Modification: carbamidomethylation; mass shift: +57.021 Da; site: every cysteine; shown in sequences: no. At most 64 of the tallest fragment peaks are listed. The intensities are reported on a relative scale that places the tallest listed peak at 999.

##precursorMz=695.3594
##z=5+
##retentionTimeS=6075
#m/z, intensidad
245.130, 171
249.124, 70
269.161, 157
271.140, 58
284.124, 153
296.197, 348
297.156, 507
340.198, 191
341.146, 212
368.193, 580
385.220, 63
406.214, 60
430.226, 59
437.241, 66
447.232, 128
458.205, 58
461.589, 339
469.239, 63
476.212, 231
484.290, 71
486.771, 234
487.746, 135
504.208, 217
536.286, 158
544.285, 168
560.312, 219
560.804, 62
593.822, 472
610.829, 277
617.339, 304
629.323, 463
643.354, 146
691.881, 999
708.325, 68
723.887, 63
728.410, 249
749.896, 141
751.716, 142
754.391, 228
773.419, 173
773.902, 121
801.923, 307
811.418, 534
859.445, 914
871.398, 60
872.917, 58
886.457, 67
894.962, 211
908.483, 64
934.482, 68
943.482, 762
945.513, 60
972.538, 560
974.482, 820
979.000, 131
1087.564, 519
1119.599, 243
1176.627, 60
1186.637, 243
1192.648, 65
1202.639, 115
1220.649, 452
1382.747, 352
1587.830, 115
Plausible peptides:
1. IDRVPFMLFTPAGAAPADGYPVVIYGHGLTGNR (confidence 90%)
Elemental formula: C160H242N42O43S
Theoretical neutral mass: 3471.7762 Da
Mass error: -4.5 ppm
Intensity explained: 90%
Bonds covered: 22 of 32
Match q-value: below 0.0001
Source protein: Lipoprotein (MXAN_7039, Q1CWS1)
Observed mass: 3471.761 Da
Peaks accounted for:
245.13 int. PF
249.12 int. FT
271.14 y8³⁺
284.12 int. PAD
296.20 int. PVV
297.16 int. PAGA
341.15 int. PADG
368.19 b3-NH3
385.22 b3
406.21 y8²⁺
430.23 b7²⁺
447.23 y4
461.59 y13³⁺
484.29 b4
486.77 b8²⁺
487.75 y9²⁺
504.21 int. PADGY
544.29 y10²⁺
560.31 y5
593.82 y11²⁺
610.83 b10²⁺
617.34 y6
629.32 y18³⁺
643.35 y12²⁺
691.88 y13²⁺
728.41 b6
749.90 b14-H2O²⁺
751.72 y23³⁺
754.39 y7
773.42 y14²⁺
801.92 y15²⁺
811.42 y8
859.45 b7
886.46 y17-NH3²⁺
894.96 y17²⁺
934.48 y18-H2O²⁺
943.48 y18²⁺
972.54 b8
974.48 y9
979.00 y19²⁺
1087.56 y10
1119.60 b9
1186.64 y11
1192.65 a10
1202.64 b10-H2O
1220.65 b10
1382.75 y13
1587.83 b15

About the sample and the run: Source species: Myxococcus xanthus DK 1622. The sample: strain: DK1622 derivative. The protein sample was treated with trypsin for digestion. Data acquired on Q Exactive.